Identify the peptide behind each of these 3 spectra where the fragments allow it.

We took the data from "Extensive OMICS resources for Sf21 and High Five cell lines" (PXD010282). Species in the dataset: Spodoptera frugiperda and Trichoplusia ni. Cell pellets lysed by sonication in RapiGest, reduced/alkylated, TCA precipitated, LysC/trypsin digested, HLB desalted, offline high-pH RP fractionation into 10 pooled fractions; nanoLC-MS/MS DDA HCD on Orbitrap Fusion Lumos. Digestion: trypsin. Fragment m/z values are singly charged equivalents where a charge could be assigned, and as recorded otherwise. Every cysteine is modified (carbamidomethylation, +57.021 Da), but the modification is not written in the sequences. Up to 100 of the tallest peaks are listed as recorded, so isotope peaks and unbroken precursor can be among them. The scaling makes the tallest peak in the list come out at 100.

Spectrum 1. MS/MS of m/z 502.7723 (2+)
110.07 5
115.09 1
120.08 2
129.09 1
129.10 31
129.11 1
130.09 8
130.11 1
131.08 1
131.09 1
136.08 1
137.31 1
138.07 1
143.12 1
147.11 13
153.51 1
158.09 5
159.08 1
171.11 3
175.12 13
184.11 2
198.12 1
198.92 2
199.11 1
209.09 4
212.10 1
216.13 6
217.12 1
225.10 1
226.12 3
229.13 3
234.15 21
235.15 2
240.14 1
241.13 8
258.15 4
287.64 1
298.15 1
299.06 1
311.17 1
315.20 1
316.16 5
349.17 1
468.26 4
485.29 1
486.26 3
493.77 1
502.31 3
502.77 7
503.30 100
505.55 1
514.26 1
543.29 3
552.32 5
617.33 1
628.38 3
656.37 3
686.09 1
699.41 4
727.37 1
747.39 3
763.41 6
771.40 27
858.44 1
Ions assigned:
- y1 +K, 147.11
- y2 +S, 234.15
- y3 +D, 349.17
- y7, 747.39
- b2 +TR, 258.15
- b5 +PST, 543.29
- b6 +I, 656.37
- b7 +D, 771.40
- b8 +S, 858.44
- y1-H2O, 129.10
- y1-NH3, 130.09
- y2-H2O, 216.13
- y2-NH3, 217.12
- b2-NH3, 241.13
- a6, 628.38
- prec-H2O^2, 493.77
- prec^2, 502.77
- imm. R, 129.11
- y1-H2O M+1, 130.11
- y1-NH3 M+1, 131.09
- y2 M+1, 235.15
Sequences that fit:
* TRPSTIDSK	moderate

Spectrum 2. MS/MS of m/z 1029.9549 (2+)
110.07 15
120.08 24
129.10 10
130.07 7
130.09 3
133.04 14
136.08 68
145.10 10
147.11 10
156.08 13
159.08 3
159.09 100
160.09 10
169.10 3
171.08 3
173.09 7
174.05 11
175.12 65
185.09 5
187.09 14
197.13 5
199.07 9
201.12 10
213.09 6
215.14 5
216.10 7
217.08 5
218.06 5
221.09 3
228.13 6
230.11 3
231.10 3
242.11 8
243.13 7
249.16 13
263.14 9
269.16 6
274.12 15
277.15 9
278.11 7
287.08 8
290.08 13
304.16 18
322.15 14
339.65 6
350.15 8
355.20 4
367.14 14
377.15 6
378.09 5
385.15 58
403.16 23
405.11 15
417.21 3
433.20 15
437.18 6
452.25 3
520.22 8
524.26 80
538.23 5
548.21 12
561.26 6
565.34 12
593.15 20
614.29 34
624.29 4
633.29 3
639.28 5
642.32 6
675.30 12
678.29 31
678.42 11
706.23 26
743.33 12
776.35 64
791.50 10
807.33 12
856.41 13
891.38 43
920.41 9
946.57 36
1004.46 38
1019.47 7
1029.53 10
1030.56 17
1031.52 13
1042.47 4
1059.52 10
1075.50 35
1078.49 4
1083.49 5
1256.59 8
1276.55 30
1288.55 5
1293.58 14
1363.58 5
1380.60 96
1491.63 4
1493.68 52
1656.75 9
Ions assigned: none
Sequences that fit: unassigned

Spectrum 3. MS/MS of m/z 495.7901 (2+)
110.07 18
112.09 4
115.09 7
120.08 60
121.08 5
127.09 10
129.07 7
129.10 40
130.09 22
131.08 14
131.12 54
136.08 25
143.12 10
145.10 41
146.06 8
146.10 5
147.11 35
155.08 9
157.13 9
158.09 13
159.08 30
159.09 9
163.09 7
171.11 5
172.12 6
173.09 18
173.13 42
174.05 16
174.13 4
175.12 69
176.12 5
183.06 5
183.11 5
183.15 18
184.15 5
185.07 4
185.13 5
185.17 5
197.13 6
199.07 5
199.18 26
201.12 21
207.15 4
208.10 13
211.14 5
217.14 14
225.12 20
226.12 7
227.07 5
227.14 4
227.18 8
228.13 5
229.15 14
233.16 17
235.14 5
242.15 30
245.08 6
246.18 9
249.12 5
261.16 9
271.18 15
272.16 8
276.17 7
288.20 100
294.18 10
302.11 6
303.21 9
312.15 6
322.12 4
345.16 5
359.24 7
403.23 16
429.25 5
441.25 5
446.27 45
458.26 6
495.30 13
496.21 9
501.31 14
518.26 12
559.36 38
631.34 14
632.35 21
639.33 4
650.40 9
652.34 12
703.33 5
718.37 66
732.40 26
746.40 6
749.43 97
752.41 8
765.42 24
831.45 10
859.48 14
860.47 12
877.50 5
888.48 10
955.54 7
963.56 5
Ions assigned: none
Sequences that fit: no reliable match